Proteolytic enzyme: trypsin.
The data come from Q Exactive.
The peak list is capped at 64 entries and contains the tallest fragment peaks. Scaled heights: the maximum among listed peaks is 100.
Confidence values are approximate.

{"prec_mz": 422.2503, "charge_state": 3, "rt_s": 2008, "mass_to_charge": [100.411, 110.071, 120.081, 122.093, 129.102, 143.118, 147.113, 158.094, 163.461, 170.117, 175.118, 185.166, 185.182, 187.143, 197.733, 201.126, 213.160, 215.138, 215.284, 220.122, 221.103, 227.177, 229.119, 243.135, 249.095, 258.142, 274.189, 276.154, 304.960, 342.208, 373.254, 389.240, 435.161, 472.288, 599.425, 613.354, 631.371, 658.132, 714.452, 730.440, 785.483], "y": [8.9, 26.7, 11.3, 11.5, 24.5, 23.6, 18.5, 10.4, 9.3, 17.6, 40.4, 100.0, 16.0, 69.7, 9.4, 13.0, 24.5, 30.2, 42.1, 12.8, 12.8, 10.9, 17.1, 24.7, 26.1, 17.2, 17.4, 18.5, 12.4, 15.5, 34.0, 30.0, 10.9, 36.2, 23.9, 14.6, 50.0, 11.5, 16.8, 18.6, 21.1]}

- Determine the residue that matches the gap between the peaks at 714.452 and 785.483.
  Gap of 71.031 observed, consistent with residue mass 71.037 for alanine (A).

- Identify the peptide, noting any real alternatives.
  TIQHADLLVVR
Confidence: very high, 99%

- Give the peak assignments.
  110.071 immonium H | 158.094 y1-NH3 | 175.118 y1 | 187.143 a2 | 215.138 b2 | 274.189 y2 | 276.154 b5²⁺ | 373.254 y3 | 599.425 y5 | 714.452 y6 | 785.483 y7

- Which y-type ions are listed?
  y1, y2, y3, y5, y6 and y7.

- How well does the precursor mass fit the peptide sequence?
  Error in ppm: -0.7 (calculated m/z 422.2506).

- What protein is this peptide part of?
  Large ribosomal subunit protein bL25 (rplY, P9WHB5), residues 89 to 99.

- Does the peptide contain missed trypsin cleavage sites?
  Count: 0.